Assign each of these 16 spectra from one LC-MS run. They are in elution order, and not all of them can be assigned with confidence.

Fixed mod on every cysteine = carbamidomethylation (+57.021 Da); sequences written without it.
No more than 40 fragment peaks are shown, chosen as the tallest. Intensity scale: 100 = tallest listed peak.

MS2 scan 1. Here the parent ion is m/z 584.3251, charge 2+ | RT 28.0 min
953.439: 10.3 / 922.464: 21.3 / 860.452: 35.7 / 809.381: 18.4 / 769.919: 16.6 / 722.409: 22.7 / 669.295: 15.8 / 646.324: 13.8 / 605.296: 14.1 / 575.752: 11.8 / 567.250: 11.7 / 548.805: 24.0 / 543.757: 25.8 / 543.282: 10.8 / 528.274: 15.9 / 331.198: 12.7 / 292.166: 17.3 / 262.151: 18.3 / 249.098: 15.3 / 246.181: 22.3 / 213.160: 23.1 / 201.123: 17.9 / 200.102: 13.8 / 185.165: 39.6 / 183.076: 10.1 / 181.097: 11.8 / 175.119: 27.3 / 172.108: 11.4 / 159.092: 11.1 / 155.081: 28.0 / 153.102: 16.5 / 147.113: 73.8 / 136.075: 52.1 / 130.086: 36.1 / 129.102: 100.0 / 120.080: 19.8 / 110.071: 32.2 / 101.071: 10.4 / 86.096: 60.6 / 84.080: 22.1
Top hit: (+26)-AGYKAEYLVK
Confidence: outside chance
Peak annotations:
129.102  y1-H2O
147.113  y1
86.096  immonium L/I
136.075  immonium Y
130.086  y1-NH3
155.081  b2
722.409  y6
246.181  y2
84.080  immonium K-NH3
922.464  b8
809.381  b7
646.324  b6

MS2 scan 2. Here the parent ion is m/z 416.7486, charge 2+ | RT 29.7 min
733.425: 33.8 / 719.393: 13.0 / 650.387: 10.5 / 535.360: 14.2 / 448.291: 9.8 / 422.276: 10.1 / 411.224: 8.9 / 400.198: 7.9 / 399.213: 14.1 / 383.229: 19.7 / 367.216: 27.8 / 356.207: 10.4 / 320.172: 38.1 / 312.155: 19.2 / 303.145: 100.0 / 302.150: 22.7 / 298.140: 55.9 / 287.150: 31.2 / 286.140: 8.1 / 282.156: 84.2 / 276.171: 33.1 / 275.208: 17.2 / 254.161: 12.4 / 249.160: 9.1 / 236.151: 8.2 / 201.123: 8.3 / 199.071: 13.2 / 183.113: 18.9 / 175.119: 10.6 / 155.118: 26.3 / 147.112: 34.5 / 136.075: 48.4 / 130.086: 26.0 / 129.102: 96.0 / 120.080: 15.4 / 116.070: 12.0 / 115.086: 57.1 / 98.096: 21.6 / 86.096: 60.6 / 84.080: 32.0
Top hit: none found

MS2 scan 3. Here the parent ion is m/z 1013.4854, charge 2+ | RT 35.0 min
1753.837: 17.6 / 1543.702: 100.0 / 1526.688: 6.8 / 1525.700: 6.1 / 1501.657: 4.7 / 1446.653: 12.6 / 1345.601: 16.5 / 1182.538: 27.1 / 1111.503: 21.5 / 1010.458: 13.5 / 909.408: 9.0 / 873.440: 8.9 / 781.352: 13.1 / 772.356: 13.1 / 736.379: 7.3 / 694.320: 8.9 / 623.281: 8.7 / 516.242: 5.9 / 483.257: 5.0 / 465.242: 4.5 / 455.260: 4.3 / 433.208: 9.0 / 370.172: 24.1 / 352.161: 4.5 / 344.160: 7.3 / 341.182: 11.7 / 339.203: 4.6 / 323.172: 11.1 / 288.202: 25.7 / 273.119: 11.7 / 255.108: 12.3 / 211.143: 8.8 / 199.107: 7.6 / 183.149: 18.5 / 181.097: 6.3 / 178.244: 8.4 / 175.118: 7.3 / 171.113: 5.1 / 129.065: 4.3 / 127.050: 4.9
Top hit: GSQPLPTYATTQSAGM(diox)DLR
Confidence: probable
Peak annotations:
1543.702  y14
1182.538  y11
288.202  y2
370.172  b4
1111.503  y10
183.149  PL-CO internal
1753.837  y16
1345.601  y12
1010.458  y9
772.356  y14^2
781.352  y7
1446.653  y13
255.108  b3-H2O
273.119  b3
909.408  y8
433.208  PTYA internal
694.320  y6
211.143  PL internal
623.281  y5
199.107  PT internal
175.118  y1
1526.688  y14-NH3
181.097  PT-H2O internal
1525.700  y14-H2O
171.113  PT-CO internal
483.257  b5
127.050  b2-H2O
339.203  QPL internal
352.161  b4-H2O
465.242  b5-H2O
455.260  a5
129.065  AG internal

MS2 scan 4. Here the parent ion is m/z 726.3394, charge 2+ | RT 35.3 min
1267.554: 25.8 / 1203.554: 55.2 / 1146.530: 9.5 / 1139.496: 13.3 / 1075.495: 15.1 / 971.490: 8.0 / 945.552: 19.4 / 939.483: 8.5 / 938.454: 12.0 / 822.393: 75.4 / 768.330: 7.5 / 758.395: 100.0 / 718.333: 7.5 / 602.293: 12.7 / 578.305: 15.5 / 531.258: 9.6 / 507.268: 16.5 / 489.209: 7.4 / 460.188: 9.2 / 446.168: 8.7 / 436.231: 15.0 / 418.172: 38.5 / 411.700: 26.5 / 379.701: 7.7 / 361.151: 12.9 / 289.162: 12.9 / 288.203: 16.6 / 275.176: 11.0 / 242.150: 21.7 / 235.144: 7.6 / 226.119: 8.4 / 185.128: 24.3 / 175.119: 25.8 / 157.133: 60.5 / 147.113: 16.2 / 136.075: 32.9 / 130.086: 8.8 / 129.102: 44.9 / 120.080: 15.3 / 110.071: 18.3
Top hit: ALGAN(-nh3)GYPM(ox)AAFNR
Confidence: favoured
Peak annotations:
758.395  y7-CH4SO
822.393  y7
157.133  a2
1203.554  y12-CH4SO
136.075  immonium Y
411.700  y7^2
1267.554  y12
175.119  y1
185.128  b2
242.150  b3
507.268  y4
578.305  y5
120.080  immonium F
1075.495  y10-CH4SO
436.231  y3
1139.496  y10
289.162  y2
1146.530  y11-CH4SO
379.701  y7-CH4SO^2

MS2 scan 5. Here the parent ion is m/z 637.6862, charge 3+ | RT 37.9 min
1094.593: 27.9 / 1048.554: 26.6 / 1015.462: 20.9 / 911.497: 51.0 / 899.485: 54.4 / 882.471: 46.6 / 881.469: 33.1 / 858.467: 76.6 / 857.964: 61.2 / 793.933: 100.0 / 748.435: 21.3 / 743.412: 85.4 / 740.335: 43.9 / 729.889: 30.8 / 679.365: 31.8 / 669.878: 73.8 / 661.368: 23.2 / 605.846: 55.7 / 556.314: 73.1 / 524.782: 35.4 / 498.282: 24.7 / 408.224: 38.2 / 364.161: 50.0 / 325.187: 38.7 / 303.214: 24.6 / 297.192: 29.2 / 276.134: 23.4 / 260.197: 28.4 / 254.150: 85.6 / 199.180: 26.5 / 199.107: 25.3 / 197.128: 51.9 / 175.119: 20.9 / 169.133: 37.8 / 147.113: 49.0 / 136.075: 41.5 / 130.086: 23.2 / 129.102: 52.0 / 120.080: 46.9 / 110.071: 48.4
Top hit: (+26)-IGGATFQVPTEIRPDRK
Confidence: favoured
Peak annotations:
793.933  y13^2
254.150  b3
743.412  y12^2
858.467  y15^2 13C
669.878  y11^2
556.314  y9^2
857.964  y15^2
605.846  y10^2
129.102  y1-H2O
197.128  b2
147.113  y1
120.080  immonium F
325.187  b4
408.224  b5-H2O
169.133  a2
297.192  a4
1094.593  y9-NH3
199.107  PT internal
303.214  y2
276.134  FQ internal
130.086  y1-NH3
661.368  y11-NH3^2

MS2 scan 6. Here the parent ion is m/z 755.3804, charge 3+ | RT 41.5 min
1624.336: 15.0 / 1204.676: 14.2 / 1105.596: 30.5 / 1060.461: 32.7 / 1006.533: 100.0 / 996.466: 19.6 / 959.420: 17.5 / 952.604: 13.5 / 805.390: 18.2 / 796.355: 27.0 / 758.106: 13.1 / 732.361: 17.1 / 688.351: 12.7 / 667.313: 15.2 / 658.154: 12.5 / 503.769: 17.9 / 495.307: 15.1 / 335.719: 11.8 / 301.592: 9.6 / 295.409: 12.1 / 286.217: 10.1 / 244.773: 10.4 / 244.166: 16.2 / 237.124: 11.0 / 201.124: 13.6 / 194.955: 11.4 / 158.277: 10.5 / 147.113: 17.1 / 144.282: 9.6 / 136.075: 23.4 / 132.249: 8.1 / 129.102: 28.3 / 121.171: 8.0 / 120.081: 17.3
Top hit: GPALRPIEGDVVTYEEFM(ox)PK
Confidence: probable
Peak annotations:
1006.533  b10
1060.461  y8
1105.596  b11
129.102  y1-H2O
796.355  y6
136.075  immonium Y
996.466  y8-CH4SO
503.769  b10^2
959.420  y7
120.081  immonium F
732.361  y6-CH4SO
147.113  y1
244.166  y2
667.313  y5
495.307  b5
1204.676  b12
201.124  VT internal

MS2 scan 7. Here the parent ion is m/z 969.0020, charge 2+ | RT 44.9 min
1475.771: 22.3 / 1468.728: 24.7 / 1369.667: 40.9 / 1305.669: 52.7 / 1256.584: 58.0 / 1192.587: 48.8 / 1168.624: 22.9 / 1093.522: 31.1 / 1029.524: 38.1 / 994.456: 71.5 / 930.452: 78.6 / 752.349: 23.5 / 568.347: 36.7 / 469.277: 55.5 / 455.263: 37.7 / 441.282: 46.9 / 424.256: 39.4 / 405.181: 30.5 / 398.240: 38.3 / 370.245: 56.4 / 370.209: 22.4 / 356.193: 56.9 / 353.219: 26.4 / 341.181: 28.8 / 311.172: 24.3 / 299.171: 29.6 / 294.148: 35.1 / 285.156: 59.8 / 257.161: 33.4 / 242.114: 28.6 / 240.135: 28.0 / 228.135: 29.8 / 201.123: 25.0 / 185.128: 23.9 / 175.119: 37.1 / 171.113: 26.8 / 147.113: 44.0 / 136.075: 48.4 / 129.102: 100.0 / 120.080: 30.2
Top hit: LAGGVAVLYVGANSE(me)VEM(ox)K
Confidence: favoured
Runners-up: LAGGVAVLYVGANSEVE(me)M(ox)K - outside chance
Peak annotations under the best match:
129.102  y1-H2O
930.452  y9-CH4SO
994.456  y9
285.156  AGGV internal
1256.584  y11
370.245  a5
469.277  b6
1305.669  y12-CH4SO
1192.587  y11-CH4SO
136.075  immonium Y
441.282  a6
147.113  y1
1369.667  y12
398.240  b5
1029.524  y10-CH4SO
568.347  b7
294.148  y2
1093.522  y10
405.181  y3-H2O
228.135  GVA internal
299.171  b4
1468.728  y13
185.128  b2
752.349  y6
1475.771  y14-CH4SO

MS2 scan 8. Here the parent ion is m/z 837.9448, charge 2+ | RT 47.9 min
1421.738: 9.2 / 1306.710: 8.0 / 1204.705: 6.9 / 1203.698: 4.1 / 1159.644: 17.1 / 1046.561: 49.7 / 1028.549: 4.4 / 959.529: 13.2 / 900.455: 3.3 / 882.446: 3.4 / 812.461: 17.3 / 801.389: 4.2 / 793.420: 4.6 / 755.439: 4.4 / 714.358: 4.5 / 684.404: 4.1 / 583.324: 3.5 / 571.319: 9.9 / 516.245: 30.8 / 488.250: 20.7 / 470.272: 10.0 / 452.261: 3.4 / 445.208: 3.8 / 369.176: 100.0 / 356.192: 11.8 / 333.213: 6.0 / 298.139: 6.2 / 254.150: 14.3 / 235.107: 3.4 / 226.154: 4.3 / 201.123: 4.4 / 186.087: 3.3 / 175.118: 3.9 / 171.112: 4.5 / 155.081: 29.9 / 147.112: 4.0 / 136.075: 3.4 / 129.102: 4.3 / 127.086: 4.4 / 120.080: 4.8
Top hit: (+26)-AGVDFISFGALTHSVK
Confidence: probable
Peak annotations:
369.176  b4
1046.561  y10
516.245  b5
155.081  b2
488.250  a5
812.461  y8
1159.644  y11
254.150  b3
959.529  y9
470.272  y4
571.319  y5
1421.738  y13
1306.710  y12
333.213  y3
120.080  immonium F
127.086  a2
201.123  IS internal
755.439  y7
1028.549  y10-H2O
129.102  y1-H2O
226.154  a3
684.404  y6
147.112  y1
452.261  y4-H2O
235.107  SF internal

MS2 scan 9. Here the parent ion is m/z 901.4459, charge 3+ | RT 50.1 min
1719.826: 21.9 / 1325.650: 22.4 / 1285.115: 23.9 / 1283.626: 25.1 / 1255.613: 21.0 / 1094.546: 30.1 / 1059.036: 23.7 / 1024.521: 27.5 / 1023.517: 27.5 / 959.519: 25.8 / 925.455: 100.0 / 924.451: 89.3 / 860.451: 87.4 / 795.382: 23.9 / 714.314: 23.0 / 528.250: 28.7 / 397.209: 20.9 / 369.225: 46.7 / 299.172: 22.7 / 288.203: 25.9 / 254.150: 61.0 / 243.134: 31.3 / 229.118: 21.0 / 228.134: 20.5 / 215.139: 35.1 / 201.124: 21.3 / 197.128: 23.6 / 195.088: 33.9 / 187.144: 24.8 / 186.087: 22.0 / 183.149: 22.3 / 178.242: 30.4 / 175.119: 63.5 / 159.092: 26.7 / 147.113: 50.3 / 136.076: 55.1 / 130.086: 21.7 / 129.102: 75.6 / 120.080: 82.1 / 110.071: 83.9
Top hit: GTIENAAN(deam)LVWAHDSVVPLADM(ox)FSK
Confidence: outside chance
Peak annotations:
925.455  y8 13C
924.451  y8
860.451  y8-CH4SO
110.071  immonium H
120.080  immonium F
129.102  y1-H2O
254.150  b3-H2O
147.113  y1
1094.546  y20^2
528.250  y4
1024.521  y9 13C
1023.517  y9
159.092  immonium W
959.519  y9-CH4SO
1059.036  y19^2
714.314  y6
130.086  y1-NH3
397.209  PLAD internal

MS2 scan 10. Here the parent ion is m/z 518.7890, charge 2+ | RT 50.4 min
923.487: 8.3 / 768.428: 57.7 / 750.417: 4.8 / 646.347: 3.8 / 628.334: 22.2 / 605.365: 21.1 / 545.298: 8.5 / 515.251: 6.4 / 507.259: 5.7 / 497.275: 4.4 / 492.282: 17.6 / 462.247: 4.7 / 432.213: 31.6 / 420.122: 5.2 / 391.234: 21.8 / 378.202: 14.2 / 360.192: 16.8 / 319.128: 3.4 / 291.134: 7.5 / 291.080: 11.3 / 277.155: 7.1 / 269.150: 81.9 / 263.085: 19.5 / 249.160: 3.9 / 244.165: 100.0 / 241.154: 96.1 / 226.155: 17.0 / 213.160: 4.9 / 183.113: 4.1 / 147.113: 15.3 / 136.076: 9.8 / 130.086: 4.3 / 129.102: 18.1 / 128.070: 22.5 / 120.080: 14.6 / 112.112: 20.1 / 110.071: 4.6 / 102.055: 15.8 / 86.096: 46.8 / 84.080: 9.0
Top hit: none found

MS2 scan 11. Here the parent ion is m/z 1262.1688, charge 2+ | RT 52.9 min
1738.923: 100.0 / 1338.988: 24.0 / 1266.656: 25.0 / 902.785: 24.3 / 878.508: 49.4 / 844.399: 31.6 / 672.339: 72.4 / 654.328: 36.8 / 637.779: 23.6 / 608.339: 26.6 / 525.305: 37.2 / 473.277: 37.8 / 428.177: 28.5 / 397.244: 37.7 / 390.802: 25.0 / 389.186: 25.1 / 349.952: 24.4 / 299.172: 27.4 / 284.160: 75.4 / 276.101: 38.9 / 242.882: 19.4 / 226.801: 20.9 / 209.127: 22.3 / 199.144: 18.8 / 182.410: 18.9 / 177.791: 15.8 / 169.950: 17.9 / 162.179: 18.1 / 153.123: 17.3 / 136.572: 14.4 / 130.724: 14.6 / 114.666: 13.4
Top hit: (ac)-ALGIQM(ox)IPYVLICDGKGNIVYK
Confidence: uncertain
Peak annotations:
1738.923  y15
284.160  b3
672.339  b6
878.508  y8
276.101  QM(ox) internal
473.277  IPYV internal
397.244  b4
525.305  b5
654.328  b6-H2O
299.172  GIQ internal
608.339  b6-CH4SO
389.186  IQM(ox) internal
1266.656  y11
209.127  b2-H2O
199.144  a2

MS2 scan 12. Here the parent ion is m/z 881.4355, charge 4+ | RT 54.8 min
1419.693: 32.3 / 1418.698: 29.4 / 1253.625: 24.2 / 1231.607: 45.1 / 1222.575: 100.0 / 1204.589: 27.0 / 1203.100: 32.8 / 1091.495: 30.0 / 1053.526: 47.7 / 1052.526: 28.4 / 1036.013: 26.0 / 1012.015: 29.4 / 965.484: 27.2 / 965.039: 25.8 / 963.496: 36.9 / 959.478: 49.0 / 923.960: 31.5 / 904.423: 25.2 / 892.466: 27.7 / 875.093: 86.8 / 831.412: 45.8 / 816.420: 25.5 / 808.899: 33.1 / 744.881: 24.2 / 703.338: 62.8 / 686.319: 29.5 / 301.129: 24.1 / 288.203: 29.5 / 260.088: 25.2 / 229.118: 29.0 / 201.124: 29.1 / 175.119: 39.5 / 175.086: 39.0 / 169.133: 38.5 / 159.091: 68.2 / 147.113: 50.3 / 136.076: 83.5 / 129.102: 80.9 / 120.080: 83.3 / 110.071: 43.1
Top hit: IPSYNQLFSGDPVWATLEIAGLGMDGRHM(ox)VTK as its M+3 isotope
Confidence: uncertain
Peak annotations:
1222.575  b11
136.076  immonium Y
120.080  immonium F
129.102  y1-H2O
159.091  immonium W
703.338  b6
147.113  y1
959.478  y8
110.071  immonium H
963.496  b8
1419.693  b13 13C
686.319  b6-NH3
1418.698  b13
201.124  VT internal
816.420  b7
260.088  SGD internal

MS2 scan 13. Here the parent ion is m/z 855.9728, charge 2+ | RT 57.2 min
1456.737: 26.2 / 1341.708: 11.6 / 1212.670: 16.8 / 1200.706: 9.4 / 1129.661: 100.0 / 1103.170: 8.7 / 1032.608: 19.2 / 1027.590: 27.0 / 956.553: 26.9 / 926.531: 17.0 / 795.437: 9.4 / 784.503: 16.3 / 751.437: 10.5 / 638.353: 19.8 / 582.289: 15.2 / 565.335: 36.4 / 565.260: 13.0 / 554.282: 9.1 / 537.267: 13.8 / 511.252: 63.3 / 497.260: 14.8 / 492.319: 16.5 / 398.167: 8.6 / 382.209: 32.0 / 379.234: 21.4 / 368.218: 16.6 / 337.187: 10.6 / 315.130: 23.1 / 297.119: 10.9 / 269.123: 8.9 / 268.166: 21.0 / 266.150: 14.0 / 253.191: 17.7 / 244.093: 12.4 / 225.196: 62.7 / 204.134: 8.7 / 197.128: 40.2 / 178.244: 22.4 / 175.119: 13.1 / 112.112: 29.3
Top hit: (+26)-LGANEAPPAIISSFLGK
Confidence: probable
Peak annotations:
1129.661  y11
511.252  b5
197.128  b2
565.335  y11^2
382.209  b4
112.112  a1
315.130  ANE internal
379.234  PPAI internal
268.166  b3
638.353  y6
1032.608  y10
492.319  PPAII internal
582.289  b6
266.150  APP internal
565.260  b6-NH3
244.093  NE internal
297.119  ANE-H2O internal
337.187  APPA internal
751.437  y7
1200.706  y12
204.134  y2

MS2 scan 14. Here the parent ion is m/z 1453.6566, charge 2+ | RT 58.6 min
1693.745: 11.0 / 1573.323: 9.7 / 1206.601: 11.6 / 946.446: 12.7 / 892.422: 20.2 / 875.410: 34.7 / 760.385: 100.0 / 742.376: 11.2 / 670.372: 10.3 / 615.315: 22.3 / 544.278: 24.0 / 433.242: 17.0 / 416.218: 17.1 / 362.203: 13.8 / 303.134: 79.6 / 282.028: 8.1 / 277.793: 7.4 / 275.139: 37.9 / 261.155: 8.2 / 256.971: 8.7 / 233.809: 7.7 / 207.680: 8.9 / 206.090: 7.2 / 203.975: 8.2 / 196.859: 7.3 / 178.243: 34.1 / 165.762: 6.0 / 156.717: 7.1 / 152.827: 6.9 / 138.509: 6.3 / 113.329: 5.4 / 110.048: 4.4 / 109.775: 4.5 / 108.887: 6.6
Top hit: (+26)-EFIQANYTGYDGDAEFLADPTEATNK
Confidence: probable
Peak annotations:
760.385  y7
303.134  b2
275.139  a2
875.410  y8
544.278  b4
615.315  b5
892.422  b7
416.218  b3
433.242  y4
362.203  y3
946.446  y9
1206.601  y11
742.376  y7-H2O
1693.745  y16
261.155  y2

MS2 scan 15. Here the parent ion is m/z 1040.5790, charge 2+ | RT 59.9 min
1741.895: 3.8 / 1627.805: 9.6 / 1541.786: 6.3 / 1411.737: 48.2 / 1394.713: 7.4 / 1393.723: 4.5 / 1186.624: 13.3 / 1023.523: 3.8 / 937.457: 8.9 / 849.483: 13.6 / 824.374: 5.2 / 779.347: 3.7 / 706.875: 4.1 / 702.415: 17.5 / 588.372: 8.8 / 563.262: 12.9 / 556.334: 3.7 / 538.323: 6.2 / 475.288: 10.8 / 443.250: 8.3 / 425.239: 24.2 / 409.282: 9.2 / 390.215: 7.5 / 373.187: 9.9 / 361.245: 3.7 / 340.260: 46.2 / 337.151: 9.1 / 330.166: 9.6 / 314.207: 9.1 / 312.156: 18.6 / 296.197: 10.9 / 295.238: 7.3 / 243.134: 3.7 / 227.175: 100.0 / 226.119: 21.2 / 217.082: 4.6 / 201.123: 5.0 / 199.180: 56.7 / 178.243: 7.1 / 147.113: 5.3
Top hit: LILLSEPQFW(kyn)FNLNTLK
Confidence: probable
Peak annotations:
227.175  b2
199.180  a2
1411.737  y11
340.260  b3
226.119  PQ internal
312.156  LSE-H2O internal
702.415  y6
849.483  y7
1186.624  y9
563.262  PQFW(kyn) internal
296.197  LLS-H2O internal
475.288  y4
373.187  PQF internal
1627.805  y13
330.166  LSE internal
314.207  LLS internal
588.372  y5
443.250  LLSE internal
1394.713  y11-NH3
147.113  y1
824.374  PQFW(kyn)FN internal
201.123  LS internal
217.082  SE internal
1393.723  y11-H2O
361.245  y3

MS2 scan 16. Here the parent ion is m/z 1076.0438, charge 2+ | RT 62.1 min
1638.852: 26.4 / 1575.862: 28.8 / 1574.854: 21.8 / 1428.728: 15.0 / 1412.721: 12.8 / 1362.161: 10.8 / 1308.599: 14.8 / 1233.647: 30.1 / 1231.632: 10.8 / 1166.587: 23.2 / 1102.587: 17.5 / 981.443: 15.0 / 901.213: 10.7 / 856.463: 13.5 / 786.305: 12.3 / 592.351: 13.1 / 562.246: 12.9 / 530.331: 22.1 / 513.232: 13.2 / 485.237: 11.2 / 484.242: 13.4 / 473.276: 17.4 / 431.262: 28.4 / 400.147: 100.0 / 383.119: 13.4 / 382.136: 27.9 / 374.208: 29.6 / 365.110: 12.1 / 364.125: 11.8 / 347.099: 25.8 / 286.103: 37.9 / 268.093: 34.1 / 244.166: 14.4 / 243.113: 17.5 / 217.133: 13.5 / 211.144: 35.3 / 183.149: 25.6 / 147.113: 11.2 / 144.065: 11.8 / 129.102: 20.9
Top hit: (ac)-ENNLPIYVFNM(ox)DIVGNLK
Confidence: uncertain
Peak annotations:
400.147  b3
286.103  b2
211.144  LP internal
268.093  b2-H2O
374.208  PIY internal
1575.862  y14-CH4SO 13C
431.262  y4
382.136  b3-H2O
1638.852  y14
183.149  LP-CO internal
1166.587  y10
530.331  y5
1574.854  y14-CH4SO
129.102  y1-H2O
1102.587  y10-CH4SO
473.276  PIYV internal
1428.728  y12
383.119  b3-NH3
513.232  b4
144.065  a1
147.113  y1
485.237  a4

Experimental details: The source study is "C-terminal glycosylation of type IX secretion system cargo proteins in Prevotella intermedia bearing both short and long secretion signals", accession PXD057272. Source organism: Prevotella intermedia ATCC 25611 = DSM 20706. The sample: strain: ATCC 25611; medium: brain-heart infusion and tryptic soy broth with hemin, vitamin K and cysteine; time: 24 h growth. Proteins were digested with trypsin. Acquired on Orbitrap Fusion Lumos.